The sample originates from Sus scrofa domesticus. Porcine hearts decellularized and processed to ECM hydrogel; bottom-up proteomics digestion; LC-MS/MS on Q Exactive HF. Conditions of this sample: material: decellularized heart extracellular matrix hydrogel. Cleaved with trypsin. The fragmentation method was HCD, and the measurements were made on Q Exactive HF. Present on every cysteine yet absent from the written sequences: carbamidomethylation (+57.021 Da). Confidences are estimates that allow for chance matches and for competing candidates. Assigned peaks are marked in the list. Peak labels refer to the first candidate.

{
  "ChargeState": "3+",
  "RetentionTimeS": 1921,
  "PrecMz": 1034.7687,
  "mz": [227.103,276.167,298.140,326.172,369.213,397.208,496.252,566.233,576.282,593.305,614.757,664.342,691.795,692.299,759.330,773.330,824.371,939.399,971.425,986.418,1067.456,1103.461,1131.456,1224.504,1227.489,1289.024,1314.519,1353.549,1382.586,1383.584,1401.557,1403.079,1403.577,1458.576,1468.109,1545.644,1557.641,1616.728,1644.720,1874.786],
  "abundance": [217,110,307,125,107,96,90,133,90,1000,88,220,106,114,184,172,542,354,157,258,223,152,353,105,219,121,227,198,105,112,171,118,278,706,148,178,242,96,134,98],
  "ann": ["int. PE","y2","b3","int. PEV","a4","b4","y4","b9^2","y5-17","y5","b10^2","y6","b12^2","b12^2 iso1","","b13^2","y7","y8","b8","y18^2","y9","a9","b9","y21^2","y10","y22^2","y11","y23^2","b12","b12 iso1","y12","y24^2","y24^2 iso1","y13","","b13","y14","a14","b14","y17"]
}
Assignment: APEVEECRCPPGYVGSSCQDCAPGYTR
How sure: 0.99
Not ruled out: -
Modifications: only the fixed ones; Chemical formula: C126H192N38O46S4; Monoisotopic mass: 3101.2736 Da; Error: +3.4 ppm; Matched intensity: 96%; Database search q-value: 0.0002; Order not fixed by the main ion series: A1-E3, C7-R8, P11-G12, G24-Y25, T26-R27